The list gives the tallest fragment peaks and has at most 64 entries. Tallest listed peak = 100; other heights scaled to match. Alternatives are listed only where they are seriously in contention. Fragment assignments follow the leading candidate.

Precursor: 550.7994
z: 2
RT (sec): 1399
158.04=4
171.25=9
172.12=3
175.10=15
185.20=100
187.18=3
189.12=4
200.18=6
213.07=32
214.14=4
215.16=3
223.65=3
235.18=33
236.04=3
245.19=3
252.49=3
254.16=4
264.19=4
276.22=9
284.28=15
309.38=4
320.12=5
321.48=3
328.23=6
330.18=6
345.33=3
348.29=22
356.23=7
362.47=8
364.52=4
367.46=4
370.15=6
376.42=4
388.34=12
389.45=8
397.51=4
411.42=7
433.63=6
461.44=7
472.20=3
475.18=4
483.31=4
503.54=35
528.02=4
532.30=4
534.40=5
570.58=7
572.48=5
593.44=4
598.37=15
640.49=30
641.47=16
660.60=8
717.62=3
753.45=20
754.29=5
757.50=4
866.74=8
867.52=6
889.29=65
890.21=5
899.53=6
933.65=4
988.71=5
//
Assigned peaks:
y1 175.10
b2 235.18
y2 276.22
b3-18 330.18
b3 348.29
b4 461.44
y4 503.54
b5 598.37
y5 640.49
y5 isotope 641.47
y6 753.45
y6 isotope 754.29
y7 866.74
Leading candidate: SM(+15.99)ILHNITR [0.99]
PTMs: oxidation on M2; Error: +3.1 ppm; Bond coverage: 6 of 8; Protein: Armadillo repeat-containing protein 12 (Armc12, Q80X86); Neutral mass: 1099.584 Da; Order not shown by the fragments: S1-M2, N6-I7

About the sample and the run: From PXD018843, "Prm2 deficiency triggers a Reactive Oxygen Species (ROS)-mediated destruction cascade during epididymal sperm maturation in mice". The biological material was derived from Mus musculus. The protein sample was treated with trypsin for digestion. The spectra come from LTQ Orbitrap Elite, and fragmentation was by CID. The fragment scans are low resolution (about ±0.5 m/z).